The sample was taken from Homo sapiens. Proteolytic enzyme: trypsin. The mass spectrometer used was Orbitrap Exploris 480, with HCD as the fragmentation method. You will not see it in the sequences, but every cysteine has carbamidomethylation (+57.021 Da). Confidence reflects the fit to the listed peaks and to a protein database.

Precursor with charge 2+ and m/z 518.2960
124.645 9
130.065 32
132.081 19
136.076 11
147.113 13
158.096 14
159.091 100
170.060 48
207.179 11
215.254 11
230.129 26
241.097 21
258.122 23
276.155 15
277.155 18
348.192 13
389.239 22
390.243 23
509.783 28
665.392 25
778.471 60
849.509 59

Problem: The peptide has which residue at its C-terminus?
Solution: Lysine, written K.

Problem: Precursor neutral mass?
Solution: 1034.577 Da, from (m/z − 1.00728) × 2.

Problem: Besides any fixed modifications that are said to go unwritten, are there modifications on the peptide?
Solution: The answer is no.

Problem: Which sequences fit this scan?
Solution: {"WALYLIEK": "99%"}

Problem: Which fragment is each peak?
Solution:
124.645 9 unassigned
130.065 32 unassigned
132.081 19 unassigned
136.076 11 immonium Y
147.113 13 y1
158.096 14 unassigned
159.091 100 immonium W
170.060 48 unassigned
207.179 11 unassigned
215.254 11 unassigned
230.129 26 a2
241.097 21 unassigned
258.122 23 b2
276.155 15 y2
277.155 18 internal LY
348.192 13 internal ALY
389.239 22 y3
390.243 23 unassigned
509.783 28 p-17^2+
665.392 25 y5
778.471 60 y6
849.509 59 y7